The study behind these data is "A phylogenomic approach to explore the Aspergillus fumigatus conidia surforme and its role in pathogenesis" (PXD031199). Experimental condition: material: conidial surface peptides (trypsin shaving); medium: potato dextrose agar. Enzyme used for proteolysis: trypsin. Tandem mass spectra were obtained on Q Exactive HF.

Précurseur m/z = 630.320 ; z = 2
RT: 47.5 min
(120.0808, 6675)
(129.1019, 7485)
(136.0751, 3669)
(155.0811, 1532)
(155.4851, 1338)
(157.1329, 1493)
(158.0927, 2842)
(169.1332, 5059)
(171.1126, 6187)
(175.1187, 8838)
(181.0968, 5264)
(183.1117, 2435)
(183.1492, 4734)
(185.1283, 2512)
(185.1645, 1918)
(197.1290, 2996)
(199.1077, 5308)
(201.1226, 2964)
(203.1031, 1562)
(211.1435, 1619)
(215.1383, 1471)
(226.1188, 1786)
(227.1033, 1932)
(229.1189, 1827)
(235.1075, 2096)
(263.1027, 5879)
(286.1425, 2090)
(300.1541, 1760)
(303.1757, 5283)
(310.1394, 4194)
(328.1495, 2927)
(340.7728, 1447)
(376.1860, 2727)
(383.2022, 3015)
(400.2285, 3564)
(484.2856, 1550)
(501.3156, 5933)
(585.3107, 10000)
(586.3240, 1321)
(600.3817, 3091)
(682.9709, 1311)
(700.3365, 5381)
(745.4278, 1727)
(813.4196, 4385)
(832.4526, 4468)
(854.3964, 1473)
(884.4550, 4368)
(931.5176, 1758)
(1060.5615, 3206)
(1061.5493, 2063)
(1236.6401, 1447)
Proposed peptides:
1. FDIAIDGQPAGR	99%
Modifications: none
Chemical formula: C55H86N16O18
Monoisotopic mass: 1258.6306 Da
Share of listed intensity explained: 40%
Protein match: Peptidyl-prolyl cis-trans isomerase (NFIA_069730, A1D7V8)
Position in protein: 7-18
Residues whose order the peaks leave open: F1-D2, G7-Q8, A10-G11
Ions assigned:
120.0808,imm F
158.0927,y1-NH3
175.1187,y1
226.1188,internal PAG
235.1075,a2
263.1027,b2
300.1541,internal DIA
303.1757,y3
376.1860,b3
383.2022,y4-NH3
400.2285,y4
585.3107,y6
700.3365,y7
813.4196,y8
884.4550,y9